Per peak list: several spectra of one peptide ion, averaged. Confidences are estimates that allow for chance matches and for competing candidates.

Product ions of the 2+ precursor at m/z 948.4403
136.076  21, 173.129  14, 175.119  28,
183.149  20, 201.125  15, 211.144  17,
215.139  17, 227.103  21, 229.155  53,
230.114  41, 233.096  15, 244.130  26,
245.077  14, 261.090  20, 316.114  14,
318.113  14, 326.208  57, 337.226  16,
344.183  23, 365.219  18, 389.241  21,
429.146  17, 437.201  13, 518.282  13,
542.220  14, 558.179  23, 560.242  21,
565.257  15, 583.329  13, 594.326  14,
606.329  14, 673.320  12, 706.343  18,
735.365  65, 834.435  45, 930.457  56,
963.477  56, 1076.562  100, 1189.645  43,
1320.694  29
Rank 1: EMADEMILEVGLQMMR
Posterior probability: 0.99
Other candidates: none found
Modified residues: none | Order not shown by the fragments: E1-M2, A3-E5, G11-L12
Assigned peaks:
- y1, 175.119
- y3, 437.201
- y4, 565.257
- y6, 735.365
- y7, 834.435
- y8, 963.477
- y9, 1076.562
- y10, 1189.645
- y11, 1320.694
- b2, 261.090
- b4-H2O, 429.146
- a2, 233.096
- int DE, 245.077
- int ADE, 316.114
- int MAD, 318.113

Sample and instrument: Sample source (organism): Escherichia coli. Fragmentation was done with HCD.